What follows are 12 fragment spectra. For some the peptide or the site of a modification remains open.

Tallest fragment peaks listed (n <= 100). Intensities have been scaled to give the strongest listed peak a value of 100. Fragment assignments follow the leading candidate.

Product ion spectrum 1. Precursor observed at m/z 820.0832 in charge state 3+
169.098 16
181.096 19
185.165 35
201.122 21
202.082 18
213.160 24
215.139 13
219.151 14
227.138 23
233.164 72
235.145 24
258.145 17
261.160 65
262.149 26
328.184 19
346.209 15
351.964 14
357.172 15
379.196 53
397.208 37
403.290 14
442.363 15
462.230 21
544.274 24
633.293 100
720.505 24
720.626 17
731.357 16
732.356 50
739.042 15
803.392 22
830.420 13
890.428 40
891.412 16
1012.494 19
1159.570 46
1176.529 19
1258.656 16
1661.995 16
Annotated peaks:
  803.392 y7
  890.428 y8 +S
  261.160 b2 +LF
  544.274 b5 +PAD
  732.356 b7 +TS
  233.164 a2
Putative peptide: LFPADTSPSTATKIHSPIPDM[+15.9949]SK with an M+1 precursor
Probability: 0.60
Could also be: another sequence or form, 0.40
Measured neutral mass: 2457.228 Da (M+1 peak)

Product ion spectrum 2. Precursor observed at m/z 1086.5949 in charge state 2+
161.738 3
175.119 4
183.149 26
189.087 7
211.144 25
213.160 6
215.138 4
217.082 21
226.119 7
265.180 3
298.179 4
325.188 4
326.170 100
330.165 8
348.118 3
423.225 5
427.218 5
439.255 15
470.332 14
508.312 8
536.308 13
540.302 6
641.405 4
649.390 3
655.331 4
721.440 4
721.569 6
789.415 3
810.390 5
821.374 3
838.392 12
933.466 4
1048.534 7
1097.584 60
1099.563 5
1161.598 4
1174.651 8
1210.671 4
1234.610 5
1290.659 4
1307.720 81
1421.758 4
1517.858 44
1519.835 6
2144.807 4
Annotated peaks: -
Putative peptide: unassigned
Measured neutral mass: 2171.175 Da

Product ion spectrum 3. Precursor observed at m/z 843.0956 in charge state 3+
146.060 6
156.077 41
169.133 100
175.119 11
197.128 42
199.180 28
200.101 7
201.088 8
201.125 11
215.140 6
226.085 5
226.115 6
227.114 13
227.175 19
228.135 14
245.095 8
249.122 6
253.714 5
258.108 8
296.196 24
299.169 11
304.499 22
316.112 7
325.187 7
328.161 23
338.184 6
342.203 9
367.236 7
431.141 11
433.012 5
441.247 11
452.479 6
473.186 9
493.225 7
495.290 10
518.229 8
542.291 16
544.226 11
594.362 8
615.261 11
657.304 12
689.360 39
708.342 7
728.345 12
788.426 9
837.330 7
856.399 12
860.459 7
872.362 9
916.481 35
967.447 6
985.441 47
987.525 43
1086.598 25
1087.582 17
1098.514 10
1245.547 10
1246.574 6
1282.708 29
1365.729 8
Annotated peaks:
  156.077 y1 +H
  227.114 y2 +A
  328.161 y3 +T
  441.247 y4 +L
  542.291 y5 +T
  689.360 y6 +F
  788.426 y7 +V
  916.481 y9 +GA
  987.525 y10 +A
  1086.598 y11 +V
  1282.708 y13 +PV
  227.175 b2 +IL
  342.203 b3 +D
  657.304 b6 +DEA
  728.345 b7 +A
  856.399 b8 +Q
  985.441 b9 +E
  1098.514 b10 +L
  1245.547 b11 +M[+15.9949]
  967.447 b9-H2O
  199.180 a2
  169.133 internal PV-CO
  197.128 internal PV
  200.101 internal AQ
  201.088 internal EA
  215.140 internal TL
  228.135 internal VAG
  245.095 internal M[+15.9949]P
  249.122 internal FT
  258.108 internal QE
  296.196 internal PVV
  299.169 internal VAGA
  316.112 internal DEA
  431.141 internal DDEA
  473.186 internal LDDE
  495.290 internal PVVAGA
  518.229 internal QELM[+15.9949]
Putative peptide: ILDDEAAQELM[+15.9949]PVVAGAVFTLTAH
Probability: 0.99
Could also be: none in contention
Modified residues: oxidation on M11 | Monoisotopic mass: 2526.2676 Da | Precursor error: -1.0 ppm | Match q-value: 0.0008 | Measured neutral mass: 2526.265 Da

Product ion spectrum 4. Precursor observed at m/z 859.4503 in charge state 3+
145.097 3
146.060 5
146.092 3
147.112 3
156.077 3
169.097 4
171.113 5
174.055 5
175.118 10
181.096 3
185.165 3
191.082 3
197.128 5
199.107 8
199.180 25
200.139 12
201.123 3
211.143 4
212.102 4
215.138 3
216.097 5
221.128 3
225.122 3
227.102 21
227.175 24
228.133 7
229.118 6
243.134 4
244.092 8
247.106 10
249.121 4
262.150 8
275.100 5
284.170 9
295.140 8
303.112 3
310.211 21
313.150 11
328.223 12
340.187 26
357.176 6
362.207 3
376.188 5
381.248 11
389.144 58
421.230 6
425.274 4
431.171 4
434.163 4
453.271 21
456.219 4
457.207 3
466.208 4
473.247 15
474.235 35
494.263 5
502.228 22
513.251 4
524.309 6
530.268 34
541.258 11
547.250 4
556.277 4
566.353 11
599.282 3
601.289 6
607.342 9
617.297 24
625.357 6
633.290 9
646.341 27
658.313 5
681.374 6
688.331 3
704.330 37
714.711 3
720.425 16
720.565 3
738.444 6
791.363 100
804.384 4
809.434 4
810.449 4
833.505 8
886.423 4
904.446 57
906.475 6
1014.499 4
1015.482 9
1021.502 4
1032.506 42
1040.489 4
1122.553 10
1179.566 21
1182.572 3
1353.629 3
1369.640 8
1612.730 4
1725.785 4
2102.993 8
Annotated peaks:
  175.118 y1 +R
  262.150 y2 +S
  376.188 y3 +N
  473.247 y4 +P
  530.268 y5 +G
  617.297 y6 +S
  704.330 y7 +S
  791.363 y8 +S
  904.446 y9 +L
  1032.506 y10 +Q
  1179.566 y11 +F
  1369.640 y12 +W[+3.9949]
  1612.730 y14 +DQ
  227.175 b2 +LL
  328.223 b3 +T
  625.357 b6 +APE
  738.444 b7 +L
  456.219 y4-NH3
  599.282 y6-H2O
  886.423 y9-H2O
  1014.499 y10-H2O
  1015.482 y10-NH3
  310.211 b3-H2O
  381.248 b4-H2O
  607.342 b6-H2O
  720.425 b7-H2O
  833.505 b8-H2O
  199.180 a2
  169.097 internal AP
  197.128 internal LT-H2O
  199.107 internal PE-CO
  201.123 internal LS
  212.102 internal PN
  215.138 internal LT
  216.097 internal DQ-CO
  225.122 internal EL-H2O
  227.102 internal PE
  229.118 internal LD
  243.134 internal EL
  244.092 internal DQ
  340.187 internal PEL
  357.176 internal LDQ
  434.163 internal DQW[+3.9949]
  453.271 internal PELI
  466.208 internal QW[+3.9949]F
  547.250 internal LDQW[+3.9949]
  566.353 internal PELIL
Putative peptide: LLTAPELILDQW[+3.9949]FQLSSSGPNSR
Probability: 0.90
Could also be: none in contention
Modified residues: oxidation to kynurenine on W12 | Monoisotopic mass: 2575.3282 Da | Precursor error: +0.3 ppm | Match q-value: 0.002 | Measured neutral mass: 2575.329 Da

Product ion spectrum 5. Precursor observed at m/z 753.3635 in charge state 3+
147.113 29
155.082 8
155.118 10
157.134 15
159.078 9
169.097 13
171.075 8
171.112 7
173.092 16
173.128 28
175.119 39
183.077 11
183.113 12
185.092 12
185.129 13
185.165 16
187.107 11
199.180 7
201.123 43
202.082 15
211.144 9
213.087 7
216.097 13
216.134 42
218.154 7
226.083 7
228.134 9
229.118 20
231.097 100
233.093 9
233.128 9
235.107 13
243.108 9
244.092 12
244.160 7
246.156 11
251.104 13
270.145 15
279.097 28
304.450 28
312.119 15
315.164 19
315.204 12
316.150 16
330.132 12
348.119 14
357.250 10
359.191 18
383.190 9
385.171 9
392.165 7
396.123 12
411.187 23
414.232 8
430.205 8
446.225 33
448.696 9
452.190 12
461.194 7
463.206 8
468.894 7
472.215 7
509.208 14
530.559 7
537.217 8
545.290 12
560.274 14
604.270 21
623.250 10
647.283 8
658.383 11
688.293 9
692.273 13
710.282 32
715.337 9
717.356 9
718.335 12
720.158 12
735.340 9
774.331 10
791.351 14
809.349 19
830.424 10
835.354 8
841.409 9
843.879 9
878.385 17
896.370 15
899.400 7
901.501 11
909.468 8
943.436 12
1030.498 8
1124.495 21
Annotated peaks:
  231.097 y2 +PD
  359.191 y3 +K
  446.225 y4 +S
  545.290 y5 +V
  658.383 y6 +L
  452.190 b5
  509.208 b6 +G
  623.250 b7 +N
  710.282 b8 +S
  809.349 b9 +V
  896.370 b10 +S
  448.696 b10++
  1124.495 b12 +LD
  213.087 y2-H2O
  692.273 b8-H2O
  791.351 b9-H2O
  878.385 b10-H2O
  226.083 internal GEG-H2O
  244.092 internal GEG
  315.164 internal NSL
  315.204 internal VSK
  316.150 internal SLD
  414.232 internal NSLV
Putative peptide: GAHGEGNSVSLDFQNSLVSKPD
Probability: 0.99
Could also be: none in contention
Modified residues: none | Monoisotopic mass: 2257.0611 Da | Precursor error: +3.3 ppm | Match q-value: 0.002 | Measured neutral mass: 2257.069 Da

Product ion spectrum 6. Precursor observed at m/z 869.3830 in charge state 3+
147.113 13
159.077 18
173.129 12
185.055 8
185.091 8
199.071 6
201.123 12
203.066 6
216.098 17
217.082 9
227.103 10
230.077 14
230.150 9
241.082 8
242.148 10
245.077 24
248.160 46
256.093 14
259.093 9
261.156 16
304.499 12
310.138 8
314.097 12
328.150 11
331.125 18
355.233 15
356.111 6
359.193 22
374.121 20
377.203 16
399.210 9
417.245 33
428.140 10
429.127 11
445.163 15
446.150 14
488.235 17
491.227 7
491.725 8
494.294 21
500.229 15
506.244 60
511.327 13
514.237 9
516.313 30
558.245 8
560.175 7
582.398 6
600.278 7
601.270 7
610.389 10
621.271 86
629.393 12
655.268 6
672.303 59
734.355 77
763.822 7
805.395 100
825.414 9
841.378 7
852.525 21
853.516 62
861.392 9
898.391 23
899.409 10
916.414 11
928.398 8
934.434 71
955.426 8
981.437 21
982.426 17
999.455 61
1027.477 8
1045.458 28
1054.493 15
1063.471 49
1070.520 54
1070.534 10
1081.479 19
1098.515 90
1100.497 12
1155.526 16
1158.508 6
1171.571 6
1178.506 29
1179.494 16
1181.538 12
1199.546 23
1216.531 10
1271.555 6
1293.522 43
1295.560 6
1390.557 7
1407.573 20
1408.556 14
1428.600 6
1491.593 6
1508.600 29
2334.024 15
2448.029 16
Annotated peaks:
  147.113 y1 +K
  248.160 y2 +T
  377.203 y3 +E
  506.244 y4 +E
  621.271 y5 +D
  734.355 y6 +L
  805.395 y7 +A
  934.434 y8 +E
  1063.471 y9 +E
  1178.506 y10 +D
  1293.522 y11 +D
  1407.573 y12 +N
  1508.600 y13 +T
  1081.479 y19++
  2448.029 y22 +N[+0.9840]GN
  159.077 b2 +AS
  331.125 b4 +N[+0.9840]G
  445.163 b5 +N
  672.303 b7 +AR
  898.391 b9 +PE
  999.455 b10 +T
  500.229 b10++
  1098.515 b11 +V
  1199.546 b12 +T
  600.278 b12++
  230.150 y2-H2O
  359.193 y3-H2O
  488.235 y4-H2O
  916.414 y8-H2O
  1045.458 y9-H2O
  1390.557 y12-NH3
  1491.593 y13-NH3
  1158.508 y21-NH3++
  256.093 b3-H2O
  314.097 b4-NH3
  428.140 b5-NH3
  655.268 b7-NH3
  328.150 b7-NH3++
  981.437 b10-H2O
  982.426 b10-NH3
  491.227 b10-H2O++
  1181.538 b12-H2O
  763.822 b15-NH3++
  928.398 b18-NH3++
  1070.520 a11
  1171.571 a12
  173.129 internal TV-CO
  185.055 internal SN[+0.9840]-H2O
  201.123 internal TV
  203.066 internal SN[+0.9840]
  216.098 internal TN
  217.082 internal DE-CO
  227.103 internal PE
  230.077 internal ND
  241.082 internal EE-H2O
  245.077 internal DE
  259.093 internal EE
  356.111 internal DEE-H2O
  374.121 internal DEE
  399.210 internal GNAR
  446.150 internal TNDD
  491.725 b10-H2O++ iso1
Putative peptide: ASN[+0.9840]GNARPETVTNDDEEALDEETK
Probability: 0.98
Could also be: none in contention
Modified residues: deamidation on N3 | Monoisotopic mass: 2605.1263 Da | Precursor error: +0.3 ppm | Measured neutral mass: 2605.127 Da

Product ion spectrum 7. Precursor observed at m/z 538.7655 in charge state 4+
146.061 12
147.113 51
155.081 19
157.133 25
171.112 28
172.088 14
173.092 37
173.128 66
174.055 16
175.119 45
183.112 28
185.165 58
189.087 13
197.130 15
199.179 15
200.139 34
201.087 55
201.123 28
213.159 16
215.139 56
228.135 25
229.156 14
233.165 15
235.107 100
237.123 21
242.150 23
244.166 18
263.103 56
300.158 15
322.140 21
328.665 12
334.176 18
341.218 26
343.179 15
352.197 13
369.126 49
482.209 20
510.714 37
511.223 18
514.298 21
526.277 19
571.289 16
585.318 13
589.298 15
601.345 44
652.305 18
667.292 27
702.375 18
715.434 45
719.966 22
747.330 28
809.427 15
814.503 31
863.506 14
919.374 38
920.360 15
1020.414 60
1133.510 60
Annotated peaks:
  147.113 y1 +K
  369.126 y2 +C[+119.0041]
  482.209 y3 +L
  747.330 y5 +HQ
  919.374 y7 +GD
  1020.414 y8 +T
  510.714 y8++
  1133.510 y9 +L
  667.292 y11++ +AE
  702.375 b7-H2O
  157.133 a2
  300.158 internal VAE
  322.140 internal TYG
  334.176 internal YGI
Putative peptide: LATYGITVAELTGDHQLC[+119.0041]K
Probability: 0.40
Could also be: another sequence or form, 0.60
Measured neutral mass: 2151.033 Da

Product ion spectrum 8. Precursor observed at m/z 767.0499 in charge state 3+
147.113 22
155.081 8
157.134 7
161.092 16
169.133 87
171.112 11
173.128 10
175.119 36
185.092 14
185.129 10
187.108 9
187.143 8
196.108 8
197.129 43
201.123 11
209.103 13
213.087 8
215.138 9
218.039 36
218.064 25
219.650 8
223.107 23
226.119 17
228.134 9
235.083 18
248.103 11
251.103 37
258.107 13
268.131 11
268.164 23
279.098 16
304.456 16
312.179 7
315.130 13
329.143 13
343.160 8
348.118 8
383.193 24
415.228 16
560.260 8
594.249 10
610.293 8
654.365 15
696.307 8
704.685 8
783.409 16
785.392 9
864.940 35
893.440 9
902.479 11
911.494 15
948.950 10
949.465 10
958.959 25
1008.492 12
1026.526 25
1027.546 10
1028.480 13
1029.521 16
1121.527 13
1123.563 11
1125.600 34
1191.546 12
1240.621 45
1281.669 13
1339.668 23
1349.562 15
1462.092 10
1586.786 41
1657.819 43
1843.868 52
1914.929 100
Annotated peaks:
  175.119 y1 +R
  312.179 y2 +H
  654.365 y5 +TLQ
  783.409 y6 +E
  911.494 y7 +K
  1026.526 y8 +D
  1125.600 y9 +V
  1240.621 y10 +D
  1586.786 y13 +GW[+3.9949]V
  1657.819 y14 +A
  864.940 y15++ +A
  1843.868 y16 +D
  1914.929 y17 +A
  785.392 y13-NH3++
  948.950 y17-H2O++
  949.465 y17-NH3++
  268.131 b3-H2O
  161.092 a2
  258.107 internal ADA
  268.164 internal PVA
  315.130 internal DAAG
  329.143 internal ADAA
  383.193 internal PVAD
Putative peptide: TSPVADAAGW[+3.9949]VDVDKETLQHR
Probability: 0.85
Could also be: another sequence or form, 0.15
Modified residues: oxidation to kynurenine on W10 | Monoisotopic mass: 2298.1240 Da | Precursor error: +1.7 ppm | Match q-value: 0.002 | Measured neutral mass: 2298.128 Da

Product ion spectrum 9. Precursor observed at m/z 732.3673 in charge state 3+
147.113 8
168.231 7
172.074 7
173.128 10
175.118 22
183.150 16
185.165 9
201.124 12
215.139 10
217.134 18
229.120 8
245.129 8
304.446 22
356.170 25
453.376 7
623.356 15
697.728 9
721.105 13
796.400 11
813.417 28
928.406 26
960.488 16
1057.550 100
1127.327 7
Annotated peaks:
  175.118 y1 +R
  623.356 y5
  813.417 y6 +W[+3.9949]
  960.488 y7 +F
  1057.550 y8 +P
  356.170 b3 +AFH
  928.406 b8
  245.129 y2-NH3
  796.400 y6-NH3
  173.128 internal LS-CO
  201.124 internal LS
  215.139 internal IT
Putative peptide: AFHITNDEPIPFW[+3.9949]TFLSR
Probability: 0.40
Could also be: another sequence or form, 0.60
Measured neutral mass: 2194.080 Da

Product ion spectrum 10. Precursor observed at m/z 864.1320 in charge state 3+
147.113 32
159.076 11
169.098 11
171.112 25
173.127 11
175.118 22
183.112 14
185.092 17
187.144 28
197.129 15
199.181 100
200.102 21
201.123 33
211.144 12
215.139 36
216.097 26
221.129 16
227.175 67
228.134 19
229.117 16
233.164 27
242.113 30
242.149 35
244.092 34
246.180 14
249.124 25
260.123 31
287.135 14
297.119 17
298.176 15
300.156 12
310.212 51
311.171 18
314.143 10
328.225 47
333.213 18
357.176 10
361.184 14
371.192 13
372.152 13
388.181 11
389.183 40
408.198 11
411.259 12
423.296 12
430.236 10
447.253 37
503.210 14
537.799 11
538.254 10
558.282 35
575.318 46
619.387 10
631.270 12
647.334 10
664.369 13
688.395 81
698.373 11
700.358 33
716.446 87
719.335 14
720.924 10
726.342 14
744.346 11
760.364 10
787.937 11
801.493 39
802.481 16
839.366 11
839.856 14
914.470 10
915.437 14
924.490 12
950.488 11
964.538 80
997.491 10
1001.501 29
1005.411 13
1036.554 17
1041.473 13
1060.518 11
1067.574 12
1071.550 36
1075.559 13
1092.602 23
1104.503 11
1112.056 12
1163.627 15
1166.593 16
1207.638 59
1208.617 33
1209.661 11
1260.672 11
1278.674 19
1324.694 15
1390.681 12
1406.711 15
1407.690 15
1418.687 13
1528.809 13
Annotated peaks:
  147.113 y1 +K
  246.180 y2 +V
  333.213 y3 +S
  447.253 y4 +N
  575.318 y5 +Q
  688.395 y6 +L
  801.493 y7 +L
  964.538 y8 +Y
  1092.602 y9 +Q
  1163.627 y10 +A
  1278.674 y11 +N[+0.9840]
  1406.711 y12 +Q
  1075.559 y19++
  227.175 b2 +II
  328.225 b3 +T
  1071.550 b10
  430.236 y4-NH3
  558.282 y5-NH3
  537.799 y9-H2O++
  1260.672 y11-H2O
  310.212 b3-H2O
  423.296 b4-H2O
  199.181 a2
  242.113 internal TGT-H2O
  260.123 internal TGT
  287.135 internal GTQ
  357.176 internal DQI
  372.152 internal QDQ
  388.181 internal TGTQ
Putative peptide: IITITGTQDQIQN[+0.9840]AQYLLQNSVK
Probability: 0.85
Could also be: IITITGTQDQIQ[+0.9840]NAQYLLQNSVK, 0.10
The site of the modification is ambiguous.
Modified residues: deamidation on N13 | Monoisotopic mass: 2589.3650 Da | Precursor error: +3.5 ppm | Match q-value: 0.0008 | Measured neutral mass: 2589.374 Da

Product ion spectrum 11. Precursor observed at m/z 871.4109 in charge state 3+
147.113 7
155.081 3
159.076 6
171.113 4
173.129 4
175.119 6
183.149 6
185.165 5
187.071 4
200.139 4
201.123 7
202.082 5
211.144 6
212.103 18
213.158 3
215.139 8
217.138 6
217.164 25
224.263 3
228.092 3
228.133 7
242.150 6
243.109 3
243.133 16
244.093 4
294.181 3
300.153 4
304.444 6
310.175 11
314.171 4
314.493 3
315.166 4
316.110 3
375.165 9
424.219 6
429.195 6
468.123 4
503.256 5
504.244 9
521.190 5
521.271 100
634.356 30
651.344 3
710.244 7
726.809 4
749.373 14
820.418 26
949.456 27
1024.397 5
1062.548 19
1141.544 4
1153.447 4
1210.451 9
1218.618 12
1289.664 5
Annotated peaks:
  147.113 y1 +K
  310.175 y2 +Y
  424.219 y3 +N
  521.271 y4 +P
  634.356 y5 +L
  749.373 y6 +D
  820.418 y7 +A
  949.456 y8 +E
  1062.548 y9 +L
  1218.618 y11 +GV
  1289.664 y12 +A
  159.076 b2 +SA
  468.123 b4 +C[+119.0041]S
  710.244 b6 +LE
  1024.397 b9 +SNL
  1153.447 b10 +E
  1210.451 b11 +G
  503.256 y4-H2O
  504.244 y4-NH3
  171.113 internal GL
  173.129 internal SL-CO
  183.149 internal LP-CO
  185.165 internal VL-CO
  187.071 internal EG
  200.139 internal NL-CO
  201.123 internal SL
  202.082 internal SN
  211.144 internal LP
  212.103 internal PN
  213.158 internal VL
  215.139 internal LE-CO
  228.133 internal NL
  242.150 internal GLA
  243.133 internal LE
  300.153 internal LEG
  314.171 internal LEA
  315.166 internal SNL
  316.110 internal EAD
  375.165 internal PNY
  429.195 internal LEAD
Putative peptide: SAC[+119.0041]SLESNLEGLAGVLEADLPNYK
Probability: 0.85
Could also be: another sequence or form, 0.15
Modified residues: cysteinylation on C3 | Monoisotopic mass: 2611.2146 Da | Precursor error: -1.4 ppm | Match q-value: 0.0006 | Measured neutral mass: 2611.211 Da

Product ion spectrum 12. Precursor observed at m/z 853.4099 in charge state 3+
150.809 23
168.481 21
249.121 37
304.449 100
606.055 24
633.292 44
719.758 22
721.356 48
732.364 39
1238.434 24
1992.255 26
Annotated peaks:
  732.364 y19+++
  721.356 b6
Putative peptide: AEYILMDPSPEYAPIFGLM[+15.9949]QEK
Probability: 0.45
Could also be: another sequence or form, 0.55
Measured neutral mass: 2557.208 Da

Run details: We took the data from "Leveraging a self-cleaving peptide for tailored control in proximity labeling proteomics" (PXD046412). organism=Homo sapiens. The study tests a T2A self-cleaving peptide and a non-cleavable mutant as matched controls for TurboID proximity labeling, so that the protein of interest is present in both experimental and control setups. It is applied to find interactors of the glucocorticoid receptor and the SARS-CoV-2 nucleocapsid and NSP7 proteins in doxycycline-inducible human cells. The peptides come from proteins digested with trypsin. Analysis was carried out on Q Exactive HF. Multiply charged fragments may be listed at their singly charged m/z, since the data were charge-deconvoluted.